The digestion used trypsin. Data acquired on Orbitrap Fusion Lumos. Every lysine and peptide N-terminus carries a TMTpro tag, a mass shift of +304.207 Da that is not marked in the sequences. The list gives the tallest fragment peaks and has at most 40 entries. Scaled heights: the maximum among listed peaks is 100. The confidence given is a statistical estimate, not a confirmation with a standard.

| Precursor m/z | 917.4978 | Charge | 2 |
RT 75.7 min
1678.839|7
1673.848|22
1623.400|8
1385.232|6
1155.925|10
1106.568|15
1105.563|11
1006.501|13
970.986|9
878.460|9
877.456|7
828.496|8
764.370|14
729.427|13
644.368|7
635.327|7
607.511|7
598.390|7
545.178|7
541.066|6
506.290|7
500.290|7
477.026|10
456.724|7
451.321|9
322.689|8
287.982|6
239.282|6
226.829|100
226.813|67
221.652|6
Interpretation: SNEEIEVMFK
Certainty: 0.99
PTMs: only the fixed ones; Chemical formula: C69[13C]14H134N14[15N]4O25S; Bond coverage: 8 of 9; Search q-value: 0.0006
Fragment matches: [(451.321, "y1 +K"), (598.390, "y2 +F"), (729.427, "y3 +M"), (828.496, "y4 +V"), (506.290, "b2 +SN"), (635.327, "b3 +E"), (764.370, "b4 +E"), (877.456, "b5 +I"), (1006.501, "b6 +E"), (1105.563, "b7 +V")]